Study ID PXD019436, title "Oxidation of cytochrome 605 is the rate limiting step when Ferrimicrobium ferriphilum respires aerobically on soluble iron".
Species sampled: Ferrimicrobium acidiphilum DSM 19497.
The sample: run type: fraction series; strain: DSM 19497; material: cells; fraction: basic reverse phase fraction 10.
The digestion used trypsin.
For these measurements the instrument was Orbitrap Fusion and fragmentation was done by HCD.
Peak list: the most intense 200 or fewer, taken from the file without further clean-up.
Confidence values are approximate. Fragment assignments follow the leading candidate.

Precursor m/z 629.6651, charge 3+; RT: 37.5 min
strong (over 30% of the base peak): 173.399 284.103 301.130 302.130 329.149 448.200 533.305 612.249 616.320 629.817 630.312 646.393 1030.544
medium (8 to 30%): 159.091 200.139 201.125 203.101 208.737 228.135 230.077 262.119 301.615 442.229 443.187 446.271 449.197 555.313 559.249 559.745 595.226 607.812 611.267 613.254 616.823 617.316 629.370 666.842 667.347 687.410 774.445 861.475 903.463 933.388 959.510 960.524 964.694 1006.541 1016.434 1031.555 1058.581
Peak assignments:
- 446.271: y4
- 533.305: y5
- 646.393: y6
- 774.445: y8
- 861.475: y9
- 616.320: y13²⁺
- 666.842: y14²⁺
- 230.077: b2
- 329.149: b3
- 442.229: b4
- 555.313: b5
- 607.812: y13-NH3²⁺
- 616.823: y13²⁺+i
- 667.347: y14²⁺+i
Assignment: DNVLLTPSDASGALSGITR
How sure: confident, 99%
Not ruled out: nothing close
Modifications: none; Elemental formula: C79H135N23O30; Calculated monoisotopic mass: 1885.9745 Da; Error: -0.6 ppm; Share of listed intensity explained: 30%; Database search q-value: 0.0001; Organism: Ferrimicrobium acidiphilum; Precursor neutral mass: 1885.973 Da; Order not fixed by the main ion series: D1-N2, P7-A10, G12-A13, G16-R19